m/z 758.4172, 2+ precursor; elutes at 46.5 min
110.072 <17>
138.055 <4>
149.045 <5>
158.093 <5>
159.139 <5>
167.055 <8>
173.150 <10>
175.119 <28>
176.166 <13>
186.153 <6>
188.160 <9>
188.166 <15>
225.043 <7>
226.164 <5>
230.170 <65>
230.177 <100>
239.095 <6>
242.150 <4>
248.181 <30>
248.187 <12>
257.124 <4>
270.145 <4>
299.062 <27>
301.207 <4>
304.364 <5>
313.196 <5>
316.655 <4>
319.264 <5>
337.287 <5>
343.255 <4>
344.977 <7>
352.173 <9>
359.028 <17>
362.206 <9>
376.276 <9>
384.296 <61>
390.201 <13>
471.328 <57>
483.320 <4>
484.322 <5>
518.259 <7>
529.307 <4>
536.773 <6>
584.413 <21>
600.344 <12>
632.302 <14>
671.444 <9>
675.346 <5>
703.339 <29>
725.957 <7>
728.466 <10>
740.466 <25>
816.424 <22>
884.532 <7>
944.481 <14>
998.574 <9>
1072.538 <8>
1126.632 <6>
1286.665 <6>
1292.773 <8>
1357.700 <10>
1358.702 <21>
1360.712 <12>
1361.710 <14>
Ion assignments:
- y1, 175.119
- y8, 884.532
- y9, 998.574
- y10, 1126.632
- b1, 390.201
- b2, 518.259
- b3, 632.302
- b4, 703.339
- b5, 816.424
- b6, 944.481
- b7, 1072.538
- y1-NH3, 158.093
- a1, 362.206
- a4, 675.346
- intact tag, 230.170
Candidates:
1. (+229.16)-C(+57.02)QNALQQVVAR: firm
Calculated mass: 1514.8190 Da; Explained intensity: 27%; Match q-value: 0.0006; Precursor neutral mass: 1514.820 Da

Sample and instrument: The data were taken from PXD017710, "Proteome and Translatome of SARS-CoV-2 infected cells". Sampled organism(s): Homo sapiens. Sample details: run type: fraction series; material: cells; fraction: 6. Digestion protease: trypsin. Instrument and fragmentation method: Q Exactive HF, HCD.